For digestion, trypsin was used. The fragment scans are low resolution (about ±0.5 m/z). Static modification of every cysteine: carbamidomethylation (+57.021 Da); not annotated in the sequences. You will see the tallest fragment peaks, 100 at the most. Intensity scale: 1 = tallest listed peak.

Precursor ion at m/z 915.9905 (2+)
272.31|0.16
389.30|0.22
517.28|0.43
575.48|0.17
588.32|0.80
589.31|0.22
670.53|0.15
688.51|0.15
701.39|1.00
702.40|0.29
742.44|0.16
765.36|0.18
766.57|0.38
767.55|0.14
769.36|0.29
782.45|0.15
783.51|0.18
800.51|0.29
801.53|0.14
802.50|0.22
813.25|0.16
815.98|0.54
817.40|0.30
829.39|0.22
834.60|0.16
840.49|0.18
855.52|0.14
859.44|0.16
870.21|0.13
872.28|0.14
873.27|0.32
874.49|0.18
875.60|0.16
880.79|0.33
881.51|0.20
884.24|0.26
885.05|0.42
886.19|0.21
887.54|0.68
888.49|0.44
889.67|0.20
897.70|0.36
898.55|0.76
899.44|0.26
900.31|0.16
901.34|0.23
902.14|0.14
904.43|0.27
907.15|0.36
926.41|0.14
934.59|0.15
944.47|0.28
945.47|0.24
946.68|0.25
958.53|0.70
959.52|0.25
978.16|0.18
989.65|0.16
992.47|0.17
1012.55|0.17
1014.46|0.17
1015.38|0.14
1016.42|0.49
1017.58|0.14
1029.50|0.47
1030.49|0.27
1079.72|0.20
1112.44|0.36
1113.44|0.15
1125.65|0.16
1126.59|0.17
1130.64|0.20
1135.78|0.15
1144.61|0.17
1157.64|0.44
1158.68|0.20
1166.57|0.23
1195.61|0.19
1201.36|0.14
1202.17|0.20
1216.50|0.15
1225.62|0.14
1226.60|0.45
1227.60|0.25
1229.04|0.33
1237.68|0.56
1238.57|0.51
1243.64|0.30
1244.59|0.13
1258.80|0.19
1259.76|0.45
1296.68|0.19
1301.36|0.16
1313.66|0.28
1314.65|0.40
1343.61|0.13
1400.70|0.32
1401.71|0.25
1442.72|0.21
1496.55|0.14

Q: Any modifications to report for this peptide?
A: The answer is no.

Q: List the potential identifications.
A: ISVMGGEQAASVLAQITR
ID confidence: 99%

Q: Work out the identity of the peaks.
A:
389.30,y3
517.28,y4
588.32,y5
589.31,y5 isotope
701.39,y6
702.40,y6 isotope
766.57,y15^2+
782.45,y7-H2O
800.51,y7
801.53,y7 isotope
815.98,y16^2+
859.44,y17^2+
873.27,b9
887.54,y8
888.49,y8 isotope
907.15,parent-H2O^2+
926.41,b10-H2O
944.47,b10
958.53,y9
959.52,y9 isotope
1012.55,y10-NH3
1014.46,b11-NH3
1015.38,b11-NH3 isotope
1029.50,y10
1030.49,y10 isotope
1130.64,b12
1157.64,y11
1158.68,y11 isotope
1225.62,b13-H2O
1226.60,b13-NH3
1227.60,b13-NH3 isotope
1243.64,b13
1244.59,b13 isotope
1296.68,b14-H2O
1314.65,b14
1343.61,y13
1400.70,y14
1401.71,y14 isotope
1442.72,b15

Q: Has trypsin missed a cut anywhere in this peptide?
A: No, none.

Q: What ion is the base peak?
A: Peak at m/z 701.39, assigned y6: the last 6 residues (LAQITR), charge 1+.